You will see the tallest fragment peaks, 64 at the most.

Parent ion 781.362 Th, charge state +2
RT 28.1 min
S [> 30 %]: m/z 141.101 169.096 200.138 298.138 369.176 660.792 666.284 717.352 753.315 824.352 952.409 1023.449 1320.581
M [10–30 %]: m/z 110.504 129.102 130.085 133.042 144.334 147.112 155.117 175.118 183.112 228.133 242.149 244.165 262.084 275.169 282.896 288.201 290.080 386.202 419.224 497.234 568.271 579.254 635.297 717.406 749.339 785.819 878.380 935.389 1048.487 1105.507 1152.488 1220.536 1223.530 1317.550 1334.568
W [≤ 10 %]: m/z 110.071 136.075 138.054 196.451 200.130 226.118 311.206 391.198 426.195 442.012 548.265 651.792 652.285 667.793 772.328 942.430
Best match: AGLPAEAQASSGC(+57.02)SGAK (probable)
PTMs: carbamidomethylation on C13
Matched intensity: 62%
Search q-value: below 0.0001
Protein: ATP-citrate synthase (ACLY, A0A671Y113)
Residues: 474-490
Observed mass: 1560.709 Da
Order not shown by the fragments: A1-L3, G12-S14, G15-A16
Marked peaks:
129.102: y1-H2O
130.085: y1-NH3
133.042: immonium C(cam)
141.101: internal-PA-CO
147.112: y1
169.096: internal-PA
200.138: y2-H2O
242.149: b3
275.169: y3
298.138: internal-PAE
369.176: internal-PAEA
497.234: internal-PAEAQ
568.271: internal-PAEAQA
579.254: y6
651.792: y14-H2O^2
652.285: y14-NH3^2
660.792: y14^2
666.284: y7
753.315: y8
824.352: y9
935.389: y10-NH3
952.409: y10
1023.449: y11
1152.488: y12
1223.530: y13
1320.581: y14

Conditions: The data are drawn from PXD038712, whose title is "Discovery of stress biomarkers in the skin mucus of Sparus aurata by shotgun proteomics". The sample material stems from Sparus aurata. The sample: material: skin mucus; treatment: hypoxia. Proteins were cut into peptides with trypsin. Spectra were acquired on Q Exactive.